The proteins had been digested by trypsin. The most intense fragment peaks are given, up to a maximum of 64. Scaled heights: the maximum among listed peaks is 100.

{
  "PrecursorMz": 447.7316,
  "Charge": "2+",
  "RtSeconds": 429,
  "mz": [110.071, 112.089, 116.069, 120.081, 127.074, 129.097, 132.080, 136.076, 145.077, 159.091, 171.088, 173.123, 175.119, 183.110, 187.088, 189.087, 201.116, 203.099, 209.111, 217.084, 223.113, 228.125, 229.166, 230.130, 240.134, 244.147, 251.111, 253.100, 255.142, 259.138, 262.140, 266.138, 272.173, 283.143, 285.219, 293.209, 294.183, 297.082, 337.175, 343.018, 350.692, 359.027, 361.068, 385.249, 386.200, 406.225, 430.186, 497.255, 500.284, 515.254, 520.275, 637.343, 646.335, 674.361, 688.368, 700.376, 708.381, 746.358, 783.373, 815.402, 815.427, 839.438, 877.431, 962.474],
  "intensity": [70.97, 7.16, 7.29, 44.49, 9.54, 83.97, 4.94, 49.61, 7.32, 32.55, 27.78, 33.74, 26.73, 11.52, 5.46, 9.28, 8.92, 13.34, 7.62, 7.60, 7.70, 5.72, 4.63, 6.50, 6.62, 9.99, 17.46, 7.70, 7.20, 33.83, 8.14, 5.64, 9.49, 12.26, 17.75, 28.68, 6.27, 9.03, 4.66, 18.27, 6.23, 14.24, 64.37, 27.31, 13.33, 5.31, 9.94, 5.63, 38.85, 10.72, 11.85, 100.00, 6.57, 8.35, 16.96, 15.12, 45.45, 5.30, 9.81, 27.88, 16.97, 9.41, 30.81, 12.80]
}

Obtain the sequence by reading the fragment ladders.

Precursor m/z 447.7316, charge 2+, neutral mass 893.449 Da.

y series | from C-terminus | start H2O + H+ (19.018):
y1 175.119: +156.101 = R
y2 272.173: +97.054 = P
y4 500.284: +228.111 = a gap (could be D + L/I, or E + V, or M + P, in either order)
y5 637.343: +137.059 = H
y6 708.381: +71.038 = A
From: last y ion; to: whole peptide (MH+); difference: 186.07 = W

Combined: WAH(228.111 Da)PR. These steps give only the mass of each gap.

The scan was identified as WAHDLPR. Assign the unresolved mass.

DL accounts for the 228.111 gap (calc. 228.111).
Whole peptide: calculated 893.451 Da, measured 893.449.

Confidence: 99%
Fragment annotation:
Imm-H 110.07
Imm-W 159.09
y1+ 175.12
a2+ 230.13
y2+ 272.17
y4+ 500.28
y5+ 637.34
y6+ 708.38